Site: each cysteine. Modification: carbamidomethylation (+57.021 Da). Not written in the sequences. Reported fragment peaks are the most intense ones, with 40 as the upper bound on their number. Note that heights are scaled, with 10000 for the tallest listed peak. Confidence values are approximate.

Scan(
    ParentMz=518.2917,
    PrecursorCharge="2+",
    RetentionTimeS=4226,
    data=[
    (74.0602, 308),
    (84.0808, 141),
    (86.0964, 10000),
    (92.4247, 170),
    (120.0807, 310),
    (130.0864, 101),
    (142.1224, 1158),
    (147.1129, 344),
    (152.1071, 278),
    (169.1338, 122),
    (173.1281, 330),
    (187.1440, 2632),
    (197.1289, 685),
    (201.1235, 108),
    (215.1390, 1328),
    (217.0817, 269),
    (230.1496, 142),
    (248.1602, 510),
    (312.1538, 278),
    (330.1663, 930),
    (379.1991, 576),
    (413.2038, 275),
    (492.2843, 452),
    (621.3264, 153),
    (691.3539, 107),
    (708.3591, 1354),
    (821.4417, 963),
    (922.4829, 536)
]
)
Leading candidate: ITISEIMTK [99%]
Formula: C45H82N10O15S; Calculated monoisotopic mass: 1034.5682 Da; Error: +0.6 ppm; Share of listed intensity explained: 90%; Backbone bonds with an ion: 8 of 8; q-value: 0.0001; Measured neutral mass: 1034.569 Da
Interpreted peaks:
147.1129,y1
248.1602,y2
379.1991,y3
492.2843,y4
621.3264,y5
708.3591,y6
821.4417,y7
922.4829,y8
215.1390,b2
130.0864,y1-NH3
230.1496,y2-H2O
197.1289,b2-H2O
187.1440,a2
173.1281,int. IS-CO
201.1235,int. IS
217.0817,int. SE
312.1538,int. ISE-H2O
330.1663,int. ISE
74.0602,imm T
84.0808,imm K-NH3
86.0964,imm L/I

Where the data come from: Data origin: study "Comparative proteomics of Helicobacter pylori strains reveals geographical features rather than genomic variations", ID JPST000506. Bacterial cell lysates digested with trypsin, with phosphopeptide analysis; LC-MS/MS on Q Exactive and TripleTOF 5600 instruments. Protease: trypsin.